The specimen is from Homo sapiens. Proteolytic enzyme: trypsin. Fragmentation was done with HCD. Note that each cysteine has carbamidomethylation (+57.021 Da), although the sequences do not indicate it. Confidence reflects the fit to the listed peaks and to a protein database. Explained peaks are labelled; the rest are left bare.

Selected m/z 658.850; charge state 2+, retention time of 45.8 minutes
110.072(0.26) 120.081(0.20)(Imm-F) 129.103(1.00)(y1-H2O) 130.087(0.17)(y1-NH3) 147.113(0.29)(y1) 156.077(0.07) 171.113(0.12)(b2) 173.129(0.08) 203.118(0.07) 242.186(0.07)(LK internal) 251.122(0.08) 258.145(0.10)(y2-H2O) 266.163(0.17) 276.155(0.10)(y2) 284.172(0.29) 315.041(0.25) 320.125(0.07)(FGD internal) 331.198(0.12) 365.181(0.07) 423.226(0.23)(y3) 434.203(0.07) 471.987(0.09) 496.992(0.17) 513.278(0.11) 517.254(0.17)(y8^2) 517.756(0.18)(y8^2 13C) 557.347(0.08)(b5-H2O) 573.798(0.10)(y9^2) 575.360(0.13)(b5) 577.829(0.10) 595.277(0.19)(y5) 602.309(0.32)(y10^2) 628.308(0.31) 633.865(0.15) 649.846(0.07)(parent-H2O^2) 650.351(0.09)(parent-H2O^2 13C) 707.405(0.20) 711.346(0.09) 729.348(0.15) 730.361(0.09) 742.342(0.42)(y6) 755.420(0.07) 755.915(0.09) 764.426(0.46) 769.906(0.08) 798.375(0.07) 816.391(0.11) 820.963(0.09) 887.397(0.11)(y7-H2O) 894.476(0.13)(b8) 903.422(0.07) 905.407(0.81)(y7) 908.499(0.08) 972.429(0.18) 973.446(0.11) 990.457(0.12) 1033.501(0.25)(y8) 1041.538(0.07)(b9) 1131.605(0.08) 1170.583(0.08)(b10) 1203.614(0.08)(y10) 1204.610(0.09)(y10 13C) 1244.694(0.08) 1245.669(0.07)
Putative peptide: IGLKYFGDFEK
Probability: 99%
Molecular formula: C64H93N13O17; Residues the ladder does not order: G7-D8